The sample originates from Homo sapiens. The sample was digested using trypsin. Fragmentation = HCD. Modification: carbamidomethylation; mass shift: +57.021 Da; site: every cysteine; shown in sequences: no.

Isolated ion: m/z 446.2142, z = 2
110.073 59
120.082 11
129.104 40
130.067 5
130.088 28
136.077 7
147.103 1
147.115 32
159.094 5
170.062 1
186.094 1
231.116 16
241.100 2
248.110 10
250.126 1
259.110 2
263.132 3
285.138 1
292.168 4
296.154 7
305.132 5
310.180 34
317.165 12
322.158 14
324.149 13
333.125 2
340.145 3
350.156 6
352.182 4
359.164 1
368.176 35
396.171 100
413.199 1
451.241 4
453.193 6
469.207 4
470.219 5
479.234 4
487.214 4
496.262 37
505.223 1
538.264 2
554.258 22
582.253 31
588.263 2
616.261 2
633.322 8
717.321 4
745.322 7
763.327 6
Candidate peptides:
1) [Gln->pyro-Glu]-QFHWYK (90%)
Calculated mass: 890.4075 Da; Share of listed intensity explained: 88%; Bonds covered: 4 of 5; Protein: Integrin beta-8 (ITGB8, P26012); Residues: 347-352; Precursor neutral mass: 890.414 Da; Order not shown by the fragments: Q1-F2
Ion assignments:
147.115: y1+
310.180: y2+
496.262: y3+
633.322: y4+
317.165: y4++
259.110: b2+
396.171: b3+
582.253: b4+
745.322: b5+
129.104: y1-H2O+
130.088: y1-NH3+
292.168: y2-H2O+
479.234: y3-NH3+
241.100: b2-H2O+
231.116: a2+
368.176: a3+
554.258: a4+
717.321: a5+
285.138: int FH
296.154: int HW-CO
322.158: int WY-CO
324.149: int HW
350.156: int WY
487.214: int HWY
110.073: immonium H
120.082: immonium F
136.077: immonium Y
159.094: immonium W